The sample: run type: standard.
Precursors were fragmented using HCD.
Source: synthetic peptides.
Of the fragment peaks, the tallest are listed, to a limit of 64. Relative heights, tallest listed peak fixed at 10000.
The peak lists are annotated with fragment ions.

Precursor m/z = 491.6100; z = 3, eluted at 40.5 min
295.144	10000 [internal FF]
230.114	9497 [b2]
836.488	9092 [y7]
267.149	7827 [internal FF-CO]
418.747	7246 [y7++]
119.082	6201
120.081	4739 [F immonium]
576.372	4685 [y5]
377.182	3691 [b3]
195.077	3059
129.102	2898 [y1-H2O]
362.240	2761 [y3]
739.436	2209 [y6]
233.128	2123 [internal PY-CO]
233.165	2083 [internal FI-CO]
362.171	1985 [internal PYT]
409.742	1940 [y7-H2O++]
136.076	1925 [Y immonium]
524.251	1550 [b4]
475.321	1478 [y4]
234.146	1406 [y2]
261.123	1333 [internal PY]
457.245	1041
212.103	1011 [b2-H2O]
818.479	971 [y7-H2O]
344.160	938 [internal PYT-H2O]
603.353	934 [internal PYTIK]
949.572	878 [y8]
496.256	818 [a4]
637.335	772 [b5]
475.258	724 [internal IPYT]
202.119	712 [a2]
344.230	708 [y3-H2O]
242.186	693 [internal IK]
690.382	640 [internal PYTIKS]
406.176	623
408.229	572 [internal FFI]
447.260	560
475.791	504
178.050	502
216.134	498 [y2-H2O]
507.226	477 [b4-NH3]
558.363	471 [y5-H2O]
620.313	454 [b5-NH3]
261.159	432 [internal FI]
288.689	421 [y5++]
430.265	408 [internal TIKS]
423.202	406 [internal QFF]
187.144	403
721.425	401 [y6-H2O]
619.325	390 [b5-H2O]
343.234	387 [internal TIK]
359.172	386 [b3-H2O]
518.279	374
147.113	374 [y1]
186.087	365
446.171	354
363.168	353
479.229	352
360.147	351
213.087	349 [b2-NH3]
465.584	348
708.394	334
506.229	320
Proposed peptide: TQFFIPYTIKSK
Match probability: 0.99
Modifications: none | Molecular formula: C72H109N15O18 | Theoretical neutral mass: 1471.8075 Da | Precursor error: +0.5 ppm